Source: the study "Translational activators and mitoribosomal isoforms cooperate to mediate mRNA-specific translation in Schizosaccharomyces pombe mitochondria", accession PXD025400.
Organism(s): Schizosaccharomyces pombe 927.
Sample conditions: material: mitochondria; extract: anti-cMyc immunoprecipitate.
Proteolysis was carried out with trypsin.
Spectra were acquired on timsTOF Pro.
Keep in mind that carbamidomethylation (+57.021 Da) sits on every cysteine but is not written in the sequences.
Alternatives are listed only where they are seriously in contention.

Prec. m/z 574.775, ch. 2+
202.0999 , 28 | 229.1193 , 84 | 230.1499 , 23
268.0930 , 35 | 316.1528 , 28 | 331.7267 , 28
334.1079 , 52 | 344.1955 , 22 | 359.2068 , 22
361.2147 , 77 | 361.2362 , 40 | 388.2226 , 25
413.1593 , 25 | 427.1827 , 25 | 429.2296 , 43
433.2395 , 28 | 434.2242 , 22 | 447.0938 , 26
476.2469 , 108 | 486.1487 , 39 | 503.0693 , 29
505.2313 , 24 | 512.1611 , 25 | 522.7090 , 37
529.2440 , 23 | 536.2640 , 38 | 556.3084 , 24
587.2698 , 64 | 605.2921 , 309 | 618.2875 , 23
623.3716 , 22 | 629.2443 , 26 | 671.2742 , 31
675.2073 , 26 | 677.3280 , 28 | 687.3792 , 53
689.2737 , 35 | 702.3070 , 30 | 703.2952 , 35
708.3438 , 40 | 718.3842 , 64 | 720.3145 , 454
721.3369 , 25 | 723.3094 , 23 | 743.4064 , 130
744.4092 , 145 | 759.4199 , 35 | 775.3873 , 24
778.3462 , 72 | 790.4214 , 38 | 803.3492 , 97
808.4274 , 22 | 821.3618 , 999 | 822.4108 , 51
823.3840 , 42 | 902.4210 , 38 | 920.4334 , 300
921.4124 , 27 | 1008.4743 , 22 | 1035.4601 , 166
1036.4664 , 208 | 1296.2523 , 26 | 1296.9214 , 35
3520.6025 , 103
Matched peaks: 361.21 y3 +SVR, 476.25 y4 +D, 605.29 y5 +E, 720.31 y6 +D, 821.36 y7 +T, 920.43 y8 +V, 1035.46 y9 +D, 229.12 b2 +LD, 429.23 b4 +VT, 344.20 y3-NH3, 587.27 y5-H2O, 702.31 y6-H2O, 703.30 y6-NH3, 803.35 y7-H2O, 902.42 y8-H2O, 316.15 int. DVT, 1036.47 y9 M+1
Call: LDVTDEDSVR, 0.99
PTMs: none; Formula: C46H77N13O21; Calculated mass: 1147.5357 Da; Backbone bonds with an ion: 7 of 9; Protein: NADPH-dependent 1-acyldihydroxyacetone phosphate reductase (ayr1, Q09851); Observed mass: 1147.535 Da; Residues the ladder does not order: S8-R10